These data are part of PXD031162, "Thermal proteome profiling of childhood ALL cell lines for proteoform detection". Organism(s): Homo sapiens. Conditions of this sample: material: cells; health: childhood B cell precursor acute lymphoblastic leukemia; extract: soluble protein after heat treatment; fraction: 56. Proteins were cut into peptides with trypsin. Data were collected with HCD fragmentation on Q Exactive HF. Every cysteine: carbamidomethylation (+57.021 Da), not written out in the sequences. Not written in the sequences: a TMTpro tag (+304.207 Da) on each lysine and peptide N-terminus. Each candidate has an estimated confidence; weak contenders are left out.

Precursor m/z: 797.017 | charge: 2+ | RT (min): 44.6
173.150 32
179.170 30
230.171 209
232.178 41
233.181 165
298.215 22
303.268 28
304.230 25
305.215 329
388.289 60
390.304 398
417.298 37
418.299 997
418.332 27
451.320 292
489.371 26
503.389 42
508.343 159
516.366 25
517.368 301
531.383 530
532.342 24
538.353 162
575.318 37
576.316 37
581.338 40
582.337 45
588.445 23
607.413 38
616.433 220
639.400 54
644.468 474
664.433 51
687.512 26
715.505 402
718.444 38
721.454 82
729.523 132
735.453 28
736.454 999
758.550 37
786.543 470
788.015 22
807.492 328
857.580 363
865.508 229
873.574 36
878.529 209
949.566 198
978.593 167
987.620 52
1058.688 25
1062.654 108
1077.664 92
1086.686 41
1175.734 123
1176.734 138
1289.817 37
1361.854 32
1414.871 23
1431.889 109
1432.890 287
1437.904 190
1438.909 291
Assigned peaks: y1 +K 451.320 | y2 +S 538.353 | y3 +T 639.400 | y4 +P 736.454 | y5 +A 807.492 | y6 +A 878.529 | y7 +A 949.566 | y8 +L 1062.654 | y9 +L 1175.734 | b1 +I 418.299 | b2 +L 531.383 | b3 +L 644.468 | b4 +A 715.505 | b5 +A 786.543 | b6 +A 857.580 | y4-H2O 718.444 | a1 390.304 | a2 503.389 | a4 687.512 | a5 758.550 | precursor-H2O²⁺ 788.015 | int. LLA 298.215 | tag ion 305.215
First choice: ILLAAAPTSK (confidence 99%)
PTMs: only the fixed ones; Chemical formula: C61[13C]14H131N13[15N]4O19; Intensity explained: 64%; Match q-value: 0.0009; Measured neutral mass: 1592.019 Da; Residues the ladder does not order: none
Apparently also in the isolation window: LVVLGSGGVGK (2+), giving y2 508.343 | b2 517.368 | y3 607.413 | b3 616.433 | y4 664.433 | y5 721.454 | b4 729.523 | y7 865.508 | b6 873.574 | y8 978.593 | b8 987.620 | y9 1077.664 | b9 1086.686 | y10 1176.734